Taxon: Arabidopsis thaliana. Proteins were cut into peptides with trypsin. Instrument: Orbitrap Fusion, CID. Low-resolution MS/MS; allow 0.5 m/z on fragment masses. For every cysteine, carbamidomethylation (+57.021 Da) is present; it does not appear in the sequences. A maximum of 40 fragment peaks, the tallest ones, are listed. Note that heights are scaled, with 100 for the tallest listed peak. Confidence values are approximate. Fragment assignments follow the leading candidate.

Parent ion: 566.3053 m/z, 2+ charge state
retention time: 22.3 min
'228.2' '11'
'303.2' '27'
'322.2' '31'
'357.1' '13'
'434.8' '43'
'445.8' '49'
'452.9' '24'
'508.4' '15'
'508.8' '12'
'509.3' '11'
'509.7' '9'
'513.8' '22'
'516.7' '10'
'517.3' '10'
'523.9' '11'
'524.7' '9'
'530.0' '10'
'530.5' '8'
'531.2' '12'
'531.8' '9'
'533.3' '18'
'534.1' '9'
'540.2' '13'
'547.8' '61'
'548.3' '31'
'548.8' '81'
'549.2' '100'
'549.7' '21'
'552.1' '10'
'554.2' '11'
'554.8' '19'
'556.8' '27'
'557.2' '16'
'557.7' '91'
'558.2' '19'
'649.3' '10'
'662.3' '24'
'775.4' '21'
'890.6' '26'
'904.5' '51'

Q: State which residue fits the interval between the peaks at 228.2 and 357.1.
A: With a residue mass of 129.0, glutamate (E) matches the gap of 128.9.

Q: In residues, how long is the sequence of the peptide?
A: Peptide length = 9 residues.

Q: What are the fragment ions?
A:
228.2 → b2
303.2 → y2
357.1 → b3
452.9 → y7²⁺
516.7 → y8²⁺
533.3 → y4
534.1 → y4 iso1
557.7 → precursor-H2O²⁺
662.3 → y5
775.4 → y6
904.5 → y7

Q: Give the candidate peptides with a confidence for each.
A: VQELETEKR (prob. 0.99)

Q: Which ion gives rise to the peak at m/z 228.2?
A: Ion b2 is the peak at m/z 228.2: the first 2 residues (VQ), charge 1+.

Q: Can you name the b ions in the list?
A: b2 and b3.

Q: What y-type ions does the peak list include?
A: y2, y4, y5, y6, y7 and y8.

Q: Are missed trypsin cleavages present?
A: Yes; the enzyme missed 1, after K8.